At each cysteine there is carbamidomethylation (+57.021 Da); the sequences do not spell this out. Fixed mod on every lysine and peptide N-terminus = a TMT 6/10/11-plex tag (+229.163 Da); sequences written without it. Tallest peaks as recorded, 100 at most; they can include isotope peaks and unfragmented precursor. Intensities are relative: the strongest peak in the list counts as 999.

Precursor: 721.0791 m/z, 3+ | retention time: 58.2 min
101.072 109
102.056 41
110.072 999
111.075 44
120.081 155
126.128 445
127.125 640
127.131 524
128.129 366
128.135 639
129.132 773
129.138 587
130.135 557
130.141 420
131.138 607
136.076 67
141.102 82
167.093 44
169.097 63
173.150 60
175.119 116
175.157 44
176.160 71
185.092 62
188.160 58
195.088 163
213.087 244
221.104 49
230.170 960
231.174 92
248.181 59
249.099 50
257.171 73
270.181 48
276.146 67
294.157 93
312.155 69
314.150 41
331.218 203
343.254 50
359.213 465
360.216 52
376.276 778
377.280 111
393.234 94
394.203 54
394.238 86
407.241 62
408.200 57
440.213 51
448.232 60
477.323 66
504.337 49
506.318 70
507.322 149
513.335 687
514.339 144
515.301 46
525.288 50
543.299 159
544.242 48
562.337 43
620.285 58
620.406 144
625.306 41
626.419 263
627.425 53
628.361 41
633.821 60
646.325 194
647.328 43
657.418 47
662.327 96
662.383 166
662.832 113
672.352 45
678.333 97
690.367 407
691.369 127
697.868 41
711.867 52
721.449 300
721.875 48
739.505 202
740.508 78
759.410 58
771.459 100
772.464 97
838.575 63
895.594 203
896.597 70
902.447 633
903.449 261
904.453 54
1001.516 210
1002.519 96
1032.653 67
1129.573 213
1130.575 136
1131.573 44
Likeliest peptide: EPSFPDVQHGVLIHK
Posterior probability: 0.99
Modifications: only the fixed ones
Calculated mass: 2160.2097 Da
Explained intensity: 83%
Cleavages seen: 12 of 14
Source protein: Serine protease HTRA2, mitochondrial (Htra2, Q9JIY5)
Residues the ladder does not order: P2-S3, P5-D6
Explained peaks: 376.276: y1, 513.335: y2, 257.171: y2++, 626.419: y3, 739.505: y4, 838.575: y5, 895.594: y6, 1032.653: y7, 359.213: b1, 543.299: b3, 690.367: b4, 902.447: b6, 1001.516: b7, 1129.573: b8, 633.821: b9++, 662.327: b10++, 711.867: b11++, 525.288: b3-H2O, 672.352: b4-H2O, 625.306: b9-NH3++, 331.218: a1, 515.301: a3, 167.093: internal HG-CO, 185.092: internal PS, 195.088: internal HG, 213.087: internal PD, 270.181: internal GVL, 294.157: internal HGV, 312.155: internal PDV, 407.241: internal HGVL, 440.213: internal PDVQ, 544.242: internal PSFPD, 101.072: imm. Q, 102.056: imm. E, 110.072: imm. H, 120.081: imm. F, 230.170: tag ion, 126.128: tag reporter, 127.125: tag reporter, 127.131: tag reporter, 128.129: tag reporter, 128.135: tag reporter, 129.132: tag reporter, 129.138: tag reporter, 130.135: tag reporter, 130.141: tag reporter, 131.138: tag reporter, 111.075: imm. H M+1, 231.174: tag ion M+1, 360.216: b1 M+1, 377.280: y1 M+1, 514.339: y2 M+1, 627.425: y3 M+1, 662.832: b10++ M+1, 691.369: b4 M+1, 740.508: y4 M+1, 896.597: y6 M+1, 903.449: b6 M+1, 904.453: b6 M+2, 1002.519: b7 M+1, 1130.575: b8 M+1, 1131.573: b8 M+2

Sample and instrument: Sample source (organism): Mus musculus. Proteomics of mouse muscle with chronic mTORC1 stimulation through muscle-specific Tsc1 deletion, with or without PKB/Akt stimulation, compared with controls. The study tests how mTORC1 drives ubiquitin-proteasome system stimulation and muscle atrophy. Experimental condition: material: skeletal muscle. Enzymatic digestion was performed using trypsin. Instrument for these spectra: Q Exactive HF.